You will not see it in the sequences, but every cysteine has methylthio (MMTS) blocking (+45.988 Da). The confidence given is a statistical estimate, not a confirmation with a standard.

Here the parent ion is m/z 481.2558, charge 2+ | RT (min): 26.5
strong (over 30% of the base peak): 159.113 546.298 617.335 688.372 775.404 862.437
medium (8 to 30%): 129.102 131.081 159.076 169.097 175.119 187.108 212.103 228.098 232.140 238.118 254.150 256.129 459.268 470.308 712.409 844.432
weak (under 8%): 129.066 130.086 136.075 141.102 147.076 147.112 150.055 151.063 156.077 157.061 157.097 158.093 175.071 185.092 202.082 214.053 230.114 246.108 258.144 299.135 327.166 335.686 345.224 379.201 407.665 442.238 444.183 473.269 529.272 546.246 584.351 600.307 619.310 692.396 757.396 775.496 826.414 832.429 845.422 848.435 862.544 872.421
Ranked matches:
1) VSSAASNLGR (0.99)
PTMs: none
Theoretical neutral mass: 960.4989 Da
Matched intensity: 79%
Cleavages seen: 9 of 9
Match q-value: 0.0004
Peptide ends: one end was not made by the enzyme
Residues the ladder does not order: none
Fragment matches:
175.119 → y1
232.140 → y2
345.224 → y3
459.268 → y4
546.298 → y5
617.335 → y6
688.372 → y7
775.404 → y8
862.437 → y9
187.108 → b2
158.093 → y1-NH3
442.238 → y4-NH3
529.272 → y5-NH3
600.307 → y6-NH3
335.686 → y7-H2O++
757.396 → y8-H2O
379.201 → y8-H2O++
844.432 → y9-H2O
169.097 → b2-H2O
256.129 → b3-H2O
327.166 → b4-H2O
159.113 → a2
131.081 → internal-SA-CO
147.076 → internal-SS-CO
157.061 → internal-SS-H2O
159.076 → internal-SA
175.071 → internal-SS
202.082 → internal-SN
212.103 → internal-SAA-H2O
228.098 → internal-SSA-H2O
230.114 → internal-SAA
246.108 → internal-SSA

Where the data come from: organism=Marchantia polymorpha. Protein digestion was performed with trypsin. Acquisition details: instrument Orbitrap Exploris 480, fragmentation HCD.